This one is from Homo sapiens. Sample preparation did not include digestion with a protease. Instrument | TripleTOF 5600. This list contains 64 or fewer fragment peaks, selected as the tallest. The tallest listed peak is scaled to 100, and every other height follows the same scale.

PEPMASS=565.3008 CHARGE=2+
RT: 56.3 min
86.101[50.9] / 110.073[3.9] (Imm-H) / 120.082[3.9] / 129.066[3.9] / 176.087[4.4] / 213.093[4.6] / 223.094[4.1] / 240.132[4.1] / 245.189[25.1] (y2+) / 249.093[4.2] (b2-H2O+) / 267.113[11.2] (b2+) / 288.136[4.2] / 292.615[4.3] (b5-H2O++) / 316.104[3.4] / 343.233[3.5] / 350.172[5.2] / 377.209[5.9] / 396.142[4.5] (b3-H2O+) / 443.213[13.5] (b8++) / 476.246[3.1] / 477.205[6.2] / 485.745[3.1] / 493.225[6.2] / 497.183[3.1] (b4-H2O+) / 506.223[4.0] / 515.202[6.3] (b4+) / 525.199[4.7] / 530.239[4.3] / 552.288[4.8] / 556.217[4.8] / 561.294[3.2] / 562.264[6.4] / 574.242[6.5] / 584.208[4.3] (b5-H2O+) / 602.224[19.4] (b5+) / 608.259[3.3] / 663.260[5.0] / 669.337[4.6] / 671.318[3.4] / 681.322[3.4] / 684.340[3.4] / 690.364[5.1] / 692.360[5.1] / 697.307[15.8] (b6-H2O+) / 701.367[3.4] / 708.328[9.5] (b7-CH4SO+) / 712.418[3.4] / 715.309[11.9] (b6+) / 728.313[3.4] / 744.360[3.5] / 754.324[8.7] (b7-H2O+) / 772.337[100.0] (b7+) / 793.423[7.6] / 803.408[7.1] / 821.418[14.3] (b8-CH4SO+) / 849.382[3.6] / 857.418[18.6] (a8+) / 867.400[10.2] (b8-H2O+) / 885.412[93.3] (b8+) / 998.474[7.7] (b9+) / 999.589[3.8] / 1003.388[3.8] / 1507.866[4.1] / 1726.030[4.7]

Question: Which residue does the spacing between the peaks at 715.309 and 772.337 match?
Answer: Subtraction gives 57.028, which matches the residue mass of glycine (G) (57.021).

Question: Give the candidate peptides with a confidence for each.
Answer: HEM[+15.9949]TSIGLLL (prob. 0.99)

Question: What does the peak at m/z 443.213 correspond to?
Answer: The peak at m/z 443.213 is the ion b8++, which here means the first 8 residues (HEMTSIGL), charge 2+.

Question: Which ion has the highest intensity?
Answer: The peak at m/z 772.337 is assigned to b7+, which represents the first 7 residues (HEMTSIG), charge 1+.

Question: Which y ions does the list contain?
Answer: y2.